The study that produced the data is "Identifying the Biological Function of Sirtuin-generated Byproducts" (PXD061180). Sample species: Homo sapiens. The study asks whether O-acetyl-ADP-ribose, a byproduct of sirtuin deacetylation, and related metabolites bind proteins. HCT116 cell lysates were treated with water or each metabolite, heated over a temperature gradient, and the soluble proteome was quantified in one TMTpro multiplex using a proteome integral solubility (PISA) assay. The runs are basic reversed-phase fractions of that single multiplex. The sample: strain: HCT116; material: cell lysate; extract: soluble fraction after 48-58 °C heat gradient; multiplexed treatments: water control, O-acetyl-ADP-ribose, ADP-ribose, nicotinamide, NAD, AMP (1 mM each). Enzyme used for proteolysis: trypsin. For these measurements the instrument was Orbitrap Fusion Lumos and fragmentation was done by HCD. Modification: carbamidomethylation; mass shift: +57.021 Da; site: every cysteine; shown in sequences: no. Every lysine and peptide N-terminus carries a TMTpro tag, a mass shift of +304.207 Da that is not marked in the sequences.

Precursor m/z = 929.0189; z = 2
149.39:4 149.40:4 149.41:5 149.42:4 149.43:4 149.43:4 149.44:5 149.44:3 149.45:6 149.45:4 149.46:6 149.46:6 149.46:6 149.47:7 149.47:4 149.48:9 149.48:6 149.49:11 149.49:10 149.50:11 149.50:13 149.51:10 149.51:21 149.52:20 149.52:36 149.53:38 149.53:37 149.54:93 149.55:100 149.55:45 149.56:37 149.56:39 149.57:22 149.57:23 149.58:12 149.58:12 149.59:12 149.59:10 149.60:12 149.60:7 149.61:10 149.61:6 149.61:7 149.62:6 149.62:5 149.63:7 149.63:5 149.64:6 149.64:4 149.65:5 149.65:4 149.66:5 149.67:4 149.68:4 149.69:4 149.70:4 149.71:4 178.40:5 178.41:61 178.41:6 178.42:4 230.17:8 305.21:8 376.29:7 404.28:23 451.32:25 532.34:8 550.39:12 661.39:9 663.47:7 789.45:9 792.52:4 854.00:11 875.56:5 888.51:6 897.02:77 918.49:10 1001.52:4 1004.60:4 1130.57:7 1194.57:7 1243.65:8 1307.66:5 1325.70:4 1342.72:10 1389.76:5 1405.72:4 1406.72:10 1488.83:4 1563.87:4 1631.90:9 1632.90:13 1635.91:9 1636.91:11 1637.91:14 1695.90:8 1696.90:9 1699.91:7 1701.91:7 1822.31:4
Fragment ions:
305.21,tag ion
376.29,a1
404.28,b1
451.32,y1
532.34,b2
550.39,y2
661.39,b3
663.47,y3
789.45,b4
792.52,y4
875.56,y5-CH4SO
897.02,parent-CH4SO++
918.49,b5
1001.52,b6-CH4SO
1004.60,y6-CH4SO
1130.57,b7-CH4SO
1194.57,b7
1243.65,b8-CH4SO
1307.66,b8
1325.70,y8
1342.72,b9-CH4SO
1389.76,y9-CH4SO
1406.72,b9
Peptide: VQEQEM[Oxidation]ELVK (probable)
Mass error: +1.2 ppm; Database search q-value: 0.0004; From protein: Echinoderm microtubule-associated protein-like 3 (EML3, Q32P44); Location: 25-34; Measured neutral mass: 1856.023 Da; Order taken from the database: none